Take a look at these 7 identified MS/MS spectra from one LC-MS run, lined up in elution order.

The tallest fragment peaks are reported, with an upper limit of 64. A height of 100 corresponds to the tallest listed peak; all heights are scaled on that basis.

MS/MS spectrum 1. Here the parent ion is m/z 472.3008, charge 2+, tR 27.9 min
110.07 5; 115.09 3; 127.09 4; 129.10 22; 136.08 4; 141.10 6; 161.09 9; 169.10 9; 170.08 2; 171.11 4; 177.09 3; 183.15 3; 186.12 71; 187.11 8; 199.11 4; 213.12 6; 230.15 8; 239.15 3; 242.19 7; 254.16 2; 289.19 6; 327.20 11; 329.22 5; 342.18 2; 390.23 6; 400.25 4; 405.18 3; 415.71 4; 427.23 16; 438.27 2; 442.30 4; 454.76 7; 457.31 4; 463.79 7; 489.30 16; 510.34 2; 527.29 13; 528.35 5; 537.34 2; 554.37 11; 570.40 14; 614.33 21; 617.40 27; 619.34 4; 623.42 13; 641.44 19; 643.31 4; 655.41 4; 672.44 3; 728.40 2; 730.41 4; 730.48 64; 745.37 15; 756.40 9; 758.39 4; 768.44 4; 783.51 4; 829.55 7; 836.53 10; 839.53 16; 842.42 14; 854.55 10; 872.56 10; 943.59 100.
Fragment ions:
y2 +AA	161.09
y3 +K	289.19
y4 +T	390.23
y5 +V	489.30
y6 +K	617.40
y7 +L	730.48
y8 +V	829.55
b3 +NVL	327.20
b5 +KV	554.37
b6 +T	655.41
b7 +K	783.51
b8 +A	854.55
y4-NH3++	187.11
b4-NH3	438.27
b5-NH3	537.34
b8-H2O	836.53
a2	186.12
parent-NH3++	463.79
parent	943.59
internal-KVT	329.22
internal-VTKA	400.25
internal-LKVT	442.30
internal-KVTK	457.31
Suggested sequence: NVLKVTKAA [0.99]
Modified residues: none
Chemical formula: C42H78N12O12
Matched intensity: 56%
Order taken from the database: none

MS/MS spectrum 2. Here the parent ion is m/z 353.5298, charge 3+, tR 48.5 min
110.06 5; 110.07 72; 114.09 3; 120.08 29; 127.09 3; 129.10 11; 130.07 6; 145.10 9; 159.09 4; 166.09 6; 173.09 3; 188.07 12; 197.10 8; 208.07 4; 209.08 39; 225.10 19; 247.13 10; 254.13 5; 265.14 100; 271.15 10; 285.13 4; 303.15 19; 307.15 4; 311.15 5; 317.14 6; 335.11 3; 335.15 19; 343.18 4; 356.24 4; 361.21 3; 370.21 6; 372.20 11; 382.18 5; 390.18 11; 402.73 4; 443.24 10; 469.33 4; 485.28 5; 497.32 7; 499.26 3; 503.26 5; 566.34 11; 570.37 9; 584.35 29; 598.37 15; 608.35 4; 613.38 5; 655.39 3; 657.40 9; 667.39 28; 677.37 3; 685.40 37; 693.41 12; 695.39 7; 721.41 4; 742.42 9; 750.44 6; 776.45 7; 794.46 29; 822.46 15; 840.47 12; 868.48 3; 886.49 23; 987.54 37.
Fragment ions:
y1 +F	166.09
y2 +H	303.15
y3 +S	390.18
y4 +I	503.26
y7 +NRI	886.49
y8 +T	987.54
b2 +AT	173.09
b4 +NR	443.24
y2-H2O	285.13
y7-H2O	868.48
a2	145.10
internal-TNR	372.20
internal-NRII	497.32
immonium H	110.07
immonium F	120.08
Suggested sequence: ATNRIISHF [0.99]
Modified residues: none
Chemical formula: C47H75N15O13
Matched intensity: 30%
Order taken from the database: N3-R4

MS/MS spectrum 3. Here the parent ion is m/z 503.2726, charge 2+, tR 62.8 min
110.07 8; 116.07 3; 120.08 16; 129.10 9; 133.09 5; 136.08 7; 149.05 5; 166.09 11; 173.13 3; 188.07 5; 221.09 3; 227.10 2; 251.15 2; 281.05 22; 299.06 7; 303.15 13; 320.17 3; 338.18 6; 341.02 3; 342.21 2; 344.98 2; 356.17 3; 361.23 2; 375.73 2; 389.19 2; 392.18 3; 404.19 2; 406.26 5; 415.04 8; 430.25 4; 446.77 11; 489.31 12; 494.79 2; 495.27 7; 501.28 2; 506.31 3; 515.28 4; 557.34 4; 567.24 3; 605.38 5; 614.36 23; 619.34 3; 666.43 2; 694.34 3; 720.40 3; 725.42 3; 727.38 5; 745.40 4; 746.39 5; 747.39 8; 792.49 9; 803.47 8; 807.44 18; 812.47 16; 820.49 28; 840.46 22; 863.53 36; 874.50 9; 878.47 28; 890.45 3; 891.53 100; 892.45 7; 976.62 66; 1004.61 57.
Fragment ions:
y1 +F	166.09
y3 +PE	392.18
y8	892.45
b5	557.34
b6 +G	614.36
b8 +PE	840.46
a2	173.13
a8	812.47
immonium F	120.08
Suggested sequence: ISRSLGPEF [0.90]
Modified residues: none
Chemical formula: C45H72N12O14
Matched intensity: 15%
Order taken from the database: S2-L5, P7-E8
Another precursor seems to contribute: KASDVLARF, 2+, precursor 503.79. Ions: y4 506.31, y5 605.38, y6 720.40, y7 807.44, y8 878.47

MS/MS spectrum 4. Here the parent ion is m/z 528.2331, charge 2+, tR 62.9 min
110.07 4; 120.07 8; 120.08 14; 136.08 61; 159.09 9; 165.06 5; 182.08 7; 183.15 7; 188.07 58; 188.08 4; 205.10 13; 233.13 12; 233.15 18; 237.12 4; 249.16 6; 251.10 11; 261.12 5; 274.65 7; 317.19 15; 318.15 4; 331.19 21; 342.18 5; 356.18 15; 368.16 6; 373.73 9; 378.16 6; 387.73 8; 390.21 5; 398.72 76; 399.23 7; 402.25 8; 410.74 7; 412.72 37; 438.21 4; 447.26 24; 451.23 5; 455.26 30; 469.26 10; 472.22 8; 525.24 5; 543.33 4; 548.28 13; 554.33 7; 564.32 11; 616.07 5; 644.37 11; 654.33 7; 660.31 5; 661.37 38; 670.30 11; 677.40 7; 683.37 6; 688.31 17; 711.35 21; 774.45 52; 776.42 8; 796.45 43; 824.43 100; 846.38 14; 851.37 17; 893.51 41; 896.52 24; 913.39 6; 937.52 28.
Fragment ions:
y1 +W	205.10
y2 +Y	368.16
y5++ +HSY	378.16
y7 +AS	913.39
b5	438.21
b6 +S	525.24
b7 +Y	688.31
b8 +Y	851.37
b7-H2O	670.30
a7	660.31
immonium H	110.07
immonium Y	136.08
immonium W	159.09
Suggested sequence: AAASHSYYW [0.90]
Modified residues: none
Chemical formula: C50H62N12O14
Matched intensity: 15%
Order taken from the database: A3-S4

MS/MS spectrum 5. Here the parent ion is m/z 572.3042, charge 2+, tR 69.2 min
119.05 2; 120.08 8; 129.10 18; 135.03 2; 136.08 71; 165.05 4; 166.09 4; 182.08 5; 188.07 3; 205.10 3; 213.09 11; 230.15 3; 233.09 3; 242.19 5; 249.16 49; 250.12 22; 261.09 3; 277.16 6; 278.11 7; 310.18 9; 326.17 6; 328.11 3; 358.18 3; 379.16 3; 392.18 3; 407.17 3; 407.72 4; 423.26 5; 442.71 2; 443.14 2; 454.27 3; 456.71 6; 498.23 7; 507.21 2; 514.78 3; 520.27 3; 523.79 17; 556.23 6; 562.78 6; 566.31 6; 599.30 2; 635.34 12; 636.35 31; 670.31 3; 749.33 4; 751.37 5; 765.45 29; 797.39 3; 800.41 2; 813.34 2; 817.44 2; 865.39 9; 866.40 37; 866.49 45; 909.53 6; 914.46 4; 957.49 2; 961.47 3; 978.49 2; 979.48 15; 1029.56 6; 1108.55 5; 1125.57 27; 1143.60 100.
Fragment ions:
y1 +F	166.09
y4 +MRL	566.31
y6 +KA	765.45
y7 +T	866.49
y8 +Y	1029.56
b2 +NY	278.11
b3 +T	379.16
b2-NH3	261.09
a2	250.12
parent	1143.60
immonium F	120.08
immonium Y	136.08
Suggested sequence: NYTKAMRLF [0.99]
Modified residues: none
Chemical formula: C52H82N14O13S
Matched intensity: 44%
Order taken from the database: K4-A5, M6-L8
Another precursor seems to contribute: YLDDPDLKY, 2+, precursor 571.27. Ions: y1 182.08, b2 277.16, y2 310.18, b3 392.18, y3 423.26, b4 507.21, y5 635.34, y8 978.49

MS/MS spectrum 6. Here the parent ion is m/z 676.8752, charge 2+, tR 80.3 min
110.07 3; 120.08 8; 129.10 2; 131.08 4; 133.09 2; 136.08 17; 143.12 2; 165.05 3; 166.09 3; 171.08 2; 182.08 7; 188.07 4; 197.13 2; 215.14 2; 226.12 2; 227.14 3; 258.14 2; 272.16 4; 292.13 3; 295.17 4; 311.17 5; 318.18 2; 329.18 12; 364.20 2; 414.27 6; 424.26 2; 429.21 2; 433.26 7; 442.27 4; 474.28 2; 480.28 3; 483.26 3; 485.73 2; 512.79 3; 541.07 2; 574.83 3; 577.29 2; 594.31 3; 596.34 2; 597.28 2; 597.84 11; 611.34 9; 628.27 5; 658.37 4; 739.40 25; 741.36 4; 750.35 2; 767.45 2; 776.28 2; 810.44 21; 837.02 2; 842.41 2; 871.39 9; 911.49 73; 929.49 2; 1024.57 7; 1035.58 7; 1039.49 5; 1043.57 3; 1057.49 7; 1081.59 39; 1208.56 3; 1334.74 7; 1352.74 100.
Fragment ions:
y2 +LW	318.18
y3 +R	474.28
y4 +H	611.34
y6 +GA	739.40
y7 +A	810.44
y8 +T	911.49
y9 +I	1024.57
y9++	512.79
y10 +G	1081.59
y11++ +L	597.84
b3 +SAL	272.16
b4 +G	329.18
b5 +I	442.27
b11	1035.58
b12++ +L	574.83
y4-NH3	594.31
b4-H2O	311.17
b5-H2O	424.26
b7-H2O	596.34
a2	131.08
a5	414.27
parent	1352.74
internal-IT-H2O	197.13
internal-IT	215.14
immonium H	110.07
Suggested sequence: SALGITAGAHRLW [0.90]
Modified residues: none
Chemical formula: C61H97N19O16
Matched intensity: 70%
Order taken from the database: S1-A2, G8-A9

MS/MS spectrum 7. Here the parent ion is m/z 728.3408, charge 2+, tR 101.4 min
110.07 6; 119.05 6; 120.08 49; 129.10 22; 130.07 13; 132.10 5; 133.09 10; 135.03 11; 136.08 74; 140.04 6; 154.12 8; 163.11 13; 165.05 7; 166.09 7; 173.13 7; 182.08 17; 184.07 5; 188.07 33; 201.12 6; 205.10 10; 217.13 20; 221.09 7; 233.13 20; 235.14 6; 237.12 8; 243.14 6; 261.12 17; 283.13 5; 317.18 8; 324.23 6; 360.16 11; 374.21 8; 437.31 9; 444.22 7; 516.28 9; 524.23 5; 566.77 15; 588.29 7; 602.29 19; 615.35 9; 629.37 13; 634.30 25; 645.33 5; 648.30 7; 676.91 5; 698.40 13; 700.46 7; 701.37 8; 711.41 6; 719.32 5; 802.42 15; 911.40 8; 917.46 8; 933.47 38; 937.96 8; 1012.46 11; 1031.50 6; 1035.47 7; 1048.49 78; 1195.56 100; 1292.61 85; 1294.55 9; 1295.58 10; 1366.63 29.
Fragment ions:
y4	444.22
y6 +RT	701.37
y7 +T	802.42
y8 +M	933.47
y9 +D	1048.49
y10 +F	1195.56
y11 +P	1292.61
b2 +YP	261.12
b7	911.40
b8 +T	1012.46
b10 +PW	1295.58
b10++	648.30
b11 +A	1366.63
a2	233.13
parent-H2O++	719.32
internal-PFD	360.16
immonium F	120.08
immonium Y	136.08
Suggested sequence: YPFDMTRTPWAA [0.99]
Modified residues: none
Chemical formula: C68H94N16O18S
Matched intensity: 56%
Order taken from the database: P9-W10

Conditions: Sample organism: Homo sapiens. The sample: material: primary tumor tissue (colon); clinical group: colorectal adenocarcinoma; extract: HLA class I peptides (W6/32 immunoprecipitation). No enzymatic digestion preceded the measurement of these peptides. Mass spectrometer: Orbitrap Ascend.